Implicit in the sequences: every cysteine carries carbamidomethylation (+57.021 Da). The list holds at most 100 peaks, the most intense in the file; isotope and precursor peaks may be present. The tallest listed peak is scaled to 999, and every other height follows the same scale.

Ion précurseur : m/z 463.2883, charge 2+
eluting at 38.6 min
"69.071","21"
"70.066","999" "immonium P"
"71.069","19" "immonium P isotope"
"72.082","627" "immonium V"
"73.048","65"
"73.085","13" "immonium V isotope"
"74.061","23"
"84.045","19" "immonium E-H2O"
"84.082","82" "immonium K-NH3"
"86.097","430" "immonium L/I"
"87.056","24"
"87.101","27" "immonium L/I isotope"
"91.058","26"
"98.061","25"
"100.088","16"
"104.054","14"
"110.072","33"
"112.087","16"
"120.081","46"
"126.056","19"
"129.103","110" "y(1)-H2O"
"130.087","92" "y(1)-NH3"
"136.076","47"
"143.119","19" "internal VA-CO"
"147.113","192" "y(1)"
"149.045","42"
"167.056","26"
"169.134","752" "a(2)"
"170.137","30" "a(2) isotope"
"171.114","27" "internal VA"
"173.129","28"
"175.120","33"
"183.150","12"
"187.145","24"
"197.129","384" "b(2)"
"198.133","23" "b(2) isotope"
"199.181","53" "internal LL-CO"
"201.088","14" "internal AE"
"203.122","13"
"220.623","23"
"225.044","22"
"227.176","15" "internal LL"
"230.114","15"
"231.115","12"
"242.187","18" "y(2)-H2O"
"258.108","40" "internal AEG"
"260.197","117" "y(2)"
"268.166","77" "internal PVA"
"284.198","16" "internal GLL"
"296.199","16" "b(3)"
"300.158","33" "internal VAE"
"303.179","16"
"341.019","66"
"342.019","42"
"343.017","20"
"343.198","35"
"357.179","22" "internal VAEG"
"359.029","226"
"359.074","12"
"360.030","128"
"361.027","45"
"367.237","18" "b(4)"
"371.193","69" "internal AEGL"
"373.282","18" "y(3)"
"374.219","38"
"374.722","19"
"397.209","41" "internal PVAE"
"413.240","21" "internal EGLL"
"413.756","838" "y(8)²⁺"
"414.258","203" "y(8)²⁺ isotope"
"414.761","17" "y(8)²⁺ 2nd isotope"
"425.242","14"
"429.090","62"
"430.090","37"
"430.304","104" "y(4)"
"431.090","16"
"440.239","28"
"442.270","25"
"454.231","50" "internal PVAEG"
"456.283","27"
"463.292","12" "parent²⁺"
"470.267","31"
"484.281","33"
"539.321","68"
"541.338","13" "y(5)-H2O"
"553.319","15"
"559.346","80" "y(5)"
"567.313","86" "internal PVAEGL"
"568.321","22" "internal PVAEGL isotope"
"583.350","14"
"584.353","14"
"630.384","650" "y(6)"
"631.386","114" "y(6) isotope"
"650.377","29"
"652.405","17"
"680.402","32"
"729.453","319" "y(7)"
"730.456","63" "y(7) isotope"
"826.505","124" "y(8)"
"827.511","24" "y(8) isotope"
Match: VPVAEGLLK
Confidence in the match: very high
Also possible: none in contention
PTMs: none
Molecular formula: C43H76N10O12
Calculated monoisotopic mass: 924.5644 Da
Bond coverage: 8 of 8
Organism: Gibberella zeae
Precursor neutral mass: 924.562 Da
Order not shown by the fragments: none

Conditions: The sample originates from Fusarium graminearum. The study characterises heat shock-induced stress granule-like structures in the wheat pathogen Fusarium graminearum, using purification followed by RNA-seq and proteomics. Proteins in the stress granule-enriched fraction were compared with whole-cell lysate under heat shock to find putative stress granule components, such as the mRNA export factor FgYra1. Sample conditions: extract: stress granule-enriched fraction. The digesting enzyme was trypsin. Data acquired on Q Exactive.